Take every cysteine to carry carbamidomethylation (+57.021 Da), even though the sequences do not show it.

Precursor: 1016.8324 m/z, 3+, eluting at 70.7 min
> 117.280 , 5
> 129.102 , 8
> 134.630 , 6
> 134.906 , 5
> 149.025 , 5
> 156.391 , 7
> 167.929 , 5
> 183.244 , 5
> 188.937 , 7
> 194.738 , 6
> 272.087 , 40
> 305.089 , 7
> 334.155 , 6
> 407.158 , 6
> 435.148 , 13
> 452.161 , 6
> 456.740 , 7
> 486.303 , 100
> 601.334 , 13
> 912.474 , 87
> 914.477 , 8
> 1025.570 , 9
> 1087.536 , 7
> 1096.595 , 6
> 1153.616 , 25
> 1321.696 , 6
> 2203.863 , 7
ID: GSCFWVAESEEKVVGMVGALPVDDPTLR [highly likely]
PTMs: only the fixed ones; Chemical formula: C134H210N34O43S2; Calculated monoisotopic mass: 3047.4732 Da; Mass error: +0.7 ppm; From protein: N-acetyltransferase 8 (NAT8, Q9UHE5); Residues: 106-133; Taxon: Homo sapiens; Observed mass: 3047.475 Da; Stretches of unproven order: G1-C3, W5-V17, P21-D23, P25-R28
What each peak is:
ion	m/z
b3	305.089
internal FW	334.155
b4	452.161
y8^2	456.740
y4	486.303
y5	601.334
y8	912.474
y9	1025.570
y10	1096.595
y11	1153.616

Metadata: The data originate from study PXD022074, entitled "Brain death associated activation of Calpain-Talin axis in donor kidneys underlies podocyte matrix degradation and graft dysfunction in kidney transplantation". Derived from Homo sapiens. Conditions of this sample: run type: fraction series; material: kidney cortex biopsy, pooled; fraction: gel slice 21. Proteolytic enzyme: trypsin. Instrument = Q Exactive HF.